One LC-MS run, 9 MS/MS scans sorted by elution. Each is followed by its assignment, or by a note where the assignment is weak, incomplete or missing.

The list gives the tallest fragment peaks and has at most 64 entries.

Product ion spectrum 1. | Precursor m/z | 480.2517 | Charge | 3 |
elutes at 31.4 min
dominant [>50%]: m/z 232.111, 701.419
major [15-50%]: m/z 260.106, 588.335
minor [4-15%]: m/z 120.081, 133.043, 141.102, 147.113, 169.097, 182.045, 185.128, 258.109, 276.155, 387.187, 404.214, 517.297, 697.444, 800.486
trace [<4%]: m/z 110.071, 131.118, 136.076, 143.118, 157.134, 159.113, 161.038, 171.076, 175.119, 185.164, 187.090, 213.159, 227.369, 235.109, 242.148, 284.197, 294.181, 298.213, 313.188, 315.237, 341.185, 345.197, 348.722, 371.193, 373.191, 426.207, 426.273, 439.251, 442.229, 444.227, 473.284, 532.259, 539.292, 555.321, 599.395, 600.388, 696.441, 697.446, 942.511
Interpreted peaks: no assignments
What it could be: unknown
Several fragments fit a peptide of similar m/z: C[Carbamidomethyl]VIALQEK (2+), giving 147.11 y1; 260.11 b2; 276.16 y2; 373.19 b3; 404.21 y3; 444.23 b4; 517.30 y4; 588.34 y5; 701.42 y6; 800.49 y7

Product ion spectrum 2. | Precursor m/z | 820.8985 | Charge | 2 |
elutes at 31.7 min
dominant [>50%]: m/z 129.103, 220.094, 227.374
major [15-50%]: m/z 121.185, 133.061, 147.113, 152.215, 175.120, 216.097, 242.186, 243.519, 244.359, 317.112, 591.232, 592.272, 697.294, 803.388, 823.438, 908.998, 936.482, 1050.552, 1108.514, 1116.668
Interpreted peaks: no assignments
What it could be: unassigned

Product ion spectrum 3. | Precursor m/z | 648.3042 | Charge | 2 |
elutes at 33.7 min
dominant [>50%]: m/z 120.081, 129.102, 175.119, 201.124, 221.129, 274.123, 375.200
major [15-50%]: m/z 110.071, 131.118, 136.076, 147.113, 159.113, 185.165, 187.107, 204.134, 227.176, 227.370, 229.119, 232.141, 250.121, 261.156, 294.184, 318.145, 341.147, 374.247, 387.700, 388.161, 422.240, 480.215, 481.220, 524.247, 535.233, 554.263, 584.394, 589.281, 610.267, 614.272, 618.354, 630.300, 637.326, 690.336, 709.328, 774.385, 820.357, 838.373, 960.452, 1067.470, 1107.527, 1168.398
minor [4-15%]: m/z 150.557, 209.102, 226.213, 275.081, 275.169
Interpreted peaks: 175.12 y1; 120.08 immonium F; 524.25 y4; 232.14 y2; 637.33 y5; 774.39 y6; 110.07 immonium H; 960.45 y8; 554.26 y9²⁺; 1107.53 y9; 387.70 y6²⁺; 136.08 immonium Y; 318.15 b3-H2O
What it could be:
- STFDAHIYEGR, strong
Elemental formula: C57H82N16O19
Theoretical neutral mass: 1294.5942 Da
Matched intensity: 27%
Cleavages seen: 7 of 10
Protein: Protein kinase C delta type (PRKCD, Q05655)
Taxon: Homo sapiens

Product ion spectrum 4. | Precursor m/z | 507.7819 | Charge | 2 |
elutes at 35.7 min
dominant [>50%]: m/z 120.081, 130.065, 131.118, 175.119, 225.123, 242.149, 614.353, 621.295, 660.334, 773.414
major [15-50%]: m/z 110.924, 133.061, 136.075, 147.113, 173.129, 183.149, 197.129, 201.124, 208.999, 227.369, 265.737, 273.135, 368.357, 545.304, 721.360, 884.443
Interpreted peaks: 773.41 y6; 660.33 y5; 175.12 y1; 225.12 b2-NH3; 242.15 b2; 884.44 y7-NH3; 545.30 y4
What it could be:
- LQIDEQLR, strong
Elemental formula: C43H75N13O15
Theoretical neutral mass: 1013.5506 Da
Matched intensity: 35%
Cleavages seen: 4 of 7

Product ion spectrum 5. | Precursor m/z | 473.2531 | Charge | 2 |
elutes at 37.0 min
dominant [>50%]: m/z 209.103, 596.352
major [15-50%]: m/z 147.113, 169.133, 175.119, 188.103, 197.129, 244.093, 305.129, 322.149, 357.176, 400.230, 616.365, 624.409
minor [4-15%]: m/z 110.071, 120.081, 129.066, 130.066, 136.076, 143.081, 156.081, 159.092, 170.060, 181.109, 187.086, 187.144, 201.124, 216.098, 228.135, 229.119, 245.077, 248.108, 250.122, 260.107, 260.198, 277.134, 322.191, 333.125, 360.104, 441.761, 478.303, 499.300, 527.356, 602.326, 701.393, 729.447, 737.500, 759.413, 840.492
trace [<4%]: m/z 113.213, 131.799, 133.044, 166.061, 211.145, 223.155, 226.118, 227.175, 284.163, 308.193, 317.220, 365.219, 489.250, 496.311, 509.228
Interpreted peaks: 596.35 y5; 400.23 y3; 175.12 y1; 159.09 immonium W; 136.08 immonium Y; 499.30 y4; 759.41 y6
What it could be:
- WYPVPQR, strong
Elemental formula: C46H64N12O10
Theoretical neutral mass: 944.4868 Da
Matched intensity: 23%
Cleavages seen: 5 of 6

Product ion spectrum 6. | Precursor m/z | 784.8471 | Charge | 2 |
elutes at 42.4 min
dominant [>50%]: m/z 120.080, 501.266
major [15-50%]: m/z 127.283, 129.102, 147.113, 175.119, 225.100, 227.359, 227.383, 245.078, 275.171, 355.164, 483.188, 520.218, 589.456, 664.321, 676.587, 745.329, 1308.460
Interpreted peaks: no assignments
What it could be: unknown

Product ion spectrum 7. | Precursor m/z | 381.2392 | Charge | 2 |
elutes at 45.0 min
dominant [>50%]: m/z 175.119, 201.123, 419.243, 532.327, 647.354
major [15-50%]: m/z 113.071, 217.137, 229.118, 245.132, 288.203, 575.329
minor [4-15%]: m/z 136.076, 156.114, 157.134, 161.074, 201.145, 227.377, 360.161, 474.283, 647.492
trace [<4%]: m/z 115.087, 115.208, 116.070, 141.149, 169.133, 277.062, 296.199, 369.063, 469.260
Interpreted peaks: no assignments
What it could be: not identified

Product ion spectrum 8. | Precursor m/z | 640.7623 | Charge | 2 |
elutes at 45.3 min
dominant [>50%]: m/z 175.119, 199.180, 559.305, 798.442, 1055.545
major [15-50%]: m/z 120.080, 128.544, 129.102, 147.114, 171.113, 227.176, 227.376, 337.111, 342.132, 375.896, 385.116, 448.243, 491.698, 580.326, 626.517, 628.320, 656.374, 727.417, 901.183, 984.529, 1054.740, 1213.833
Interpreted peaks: no assignments
What it could be: unidentified

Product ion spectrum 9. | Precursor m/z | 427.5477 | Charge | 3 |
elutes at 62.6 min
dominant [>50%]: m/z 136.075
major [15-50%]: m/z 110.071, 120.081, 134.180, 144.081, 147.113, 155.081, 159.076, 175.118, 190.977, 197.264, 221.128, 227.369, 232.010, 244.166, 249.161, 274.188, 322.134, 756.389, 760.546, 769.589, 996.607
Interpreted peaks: no assignments
What it could be: no peptide assigned

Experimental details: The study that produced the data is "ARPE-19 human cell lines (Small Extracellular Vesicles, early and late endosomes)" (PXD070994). Species sampled: Homo sapiens. Recorded for this sample: strain: ARPE-19; material: late endosomes; genotype: wild type. Proteins were proteolysed with trypsin. Measurements were performed with Q Exactive HF as the instrument.